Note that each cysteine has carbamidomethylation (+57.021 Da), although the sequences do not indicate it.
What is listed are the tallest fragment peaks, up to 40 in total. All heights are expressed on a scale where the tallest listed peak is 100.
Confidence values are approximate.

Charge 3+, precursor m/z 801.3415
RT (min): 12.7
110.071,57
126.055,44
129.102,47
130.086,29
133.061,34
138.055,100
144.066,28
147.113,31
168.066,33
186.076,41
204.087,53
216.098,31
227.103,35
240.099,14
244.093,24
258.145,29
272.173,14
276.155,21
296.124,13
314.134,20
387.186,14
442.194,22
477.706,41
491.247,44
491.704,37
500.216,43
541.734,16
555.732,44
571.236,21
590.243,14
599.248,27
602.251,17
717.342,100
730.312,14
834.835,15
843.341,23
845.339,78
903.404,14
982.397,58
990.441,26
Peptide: DQSDRQDHQSSQSGEPESQEK - very strong
Molecular formula: C92H144N32O44 | Monoisotopic mass: 2401.0014 Da | Bond coverage: 13 of 20 | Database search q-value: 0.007 | Protein: Pre-mRNA-splicing factor 38B (Prpf38b, Q80SY5) | Protein positions: 513-533 | Order taken from the database: D1-Q2, S3-R5, S11-Q12, G14-E15, P16-E17, S18-Q19
Interpreted peaks: 110.071 is Imm-H | 129.102 is y1-H2O | 130.086 is y1-NH3 | 147.113 is y1 | 216.098 is a2 | 227.103 is int. EP | 244.093 is b2 | 258.145 is y2-H2O | 276.155 is y2 | 296.124 is int. PES-H2O | 314.134 is int. PES | 387.186 is y3-NH3 | 442.194 is int. PESQ | 491.247 is y4 | 491.704 is b8 2+ | 555.732 is b9 2+ | 571.236 is int. PESQE | 590.243 is b10-H2O 2+ | 599.248 is b10 2+ | 602.251 is b5 | 717.342 is y6 | 730.312 is b6 | 834.835 is b15-NH3 2+ | 843.341 is b15 2+ | 845.339 is b7 | 903.404 is y8 | 982.397 is b8 | 990.441 is y9

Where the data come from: The origin of the sample is Mus musculus. Recorded for this sample: material: testis. Proteolysis: trypsin. Run on LTQ Orbitrap Velos.